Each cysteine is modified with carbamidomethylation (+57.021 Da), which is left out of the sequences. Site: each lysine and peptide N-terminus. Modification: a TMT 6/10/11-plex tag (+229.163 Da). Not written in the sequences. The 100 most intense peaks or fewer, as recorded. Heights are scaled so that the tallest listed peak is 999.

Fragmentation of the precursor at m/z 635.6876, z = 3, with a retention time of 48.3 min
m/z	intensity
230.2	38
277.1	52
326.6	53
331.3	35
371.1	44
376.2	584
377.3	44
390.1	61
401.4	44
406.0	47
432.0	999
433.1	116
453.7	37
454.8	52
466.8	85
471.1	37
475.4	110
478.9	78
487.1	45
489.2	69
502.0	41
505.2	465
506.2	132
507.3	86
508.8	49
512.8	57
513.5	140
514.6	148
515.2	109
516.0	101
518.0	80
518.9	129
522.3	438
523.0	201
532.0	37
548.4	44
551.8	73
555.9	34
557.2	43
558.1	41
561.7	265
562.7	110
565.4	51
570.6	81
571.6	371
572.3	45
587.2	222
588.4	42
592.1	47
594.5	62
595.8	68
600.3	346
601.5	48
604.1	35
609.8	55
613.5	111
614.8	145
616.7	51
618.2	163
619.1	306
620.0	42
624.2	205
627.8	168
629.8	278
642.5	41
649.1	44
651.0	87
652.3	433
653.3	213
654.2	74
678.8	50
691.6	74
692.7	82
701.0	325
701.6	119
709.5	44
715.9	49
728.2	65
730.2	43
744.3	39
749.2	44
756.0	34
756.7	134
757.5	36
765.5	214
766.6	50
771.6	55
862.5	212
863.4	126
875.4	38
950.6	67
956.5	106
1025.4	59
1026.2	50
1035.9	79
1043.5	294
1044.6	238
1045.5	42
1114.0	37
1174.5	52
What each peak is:
- y1, 376.2
- y1 isotope, 377.3
- y5++, 432.0
- y6++, 475.4
- y2, 505.2
- y2 isotope, 506.2
- b8-H2O++, 513.5
- b8++, 522.3
- b9++, 570.6
- b4, 613.5
- b10++, 627.8
- parent-H2O+++, 629.8
- y3, 652.3
- y3 isotope, 653.3
- b11++, 701.0
- b12-H2O++, 756.7
- y4 or b12++, 765.5
- y5, 862.5
- y5 isotope, 863.4
- b7, 956.5
- b8, 1043.5
- b8 isotope, 1044.6
Top candidate: IGNVNDNSPLFEK - 99%
Modified residues: only the fixed ones | Molecular formula: C79[13C]8H139N19[15N]2O26 | Precursor error: +0.0 ppm | Explained intensity: 48% | Protein match: Protocadherin Fat 3 (FAT3, Q8TDW7) | Residues: 568-580 | Observed mass: 1904.041 Da

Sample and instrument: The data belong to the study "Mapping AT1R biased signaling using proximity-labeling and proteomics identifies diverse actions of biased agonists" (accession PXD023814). In terms of species, the sample is from Homo sapiens. The digestion used trypsin. Fragmentation: CID. Fragment masses are of low resolution, good to about 0.5 m/z.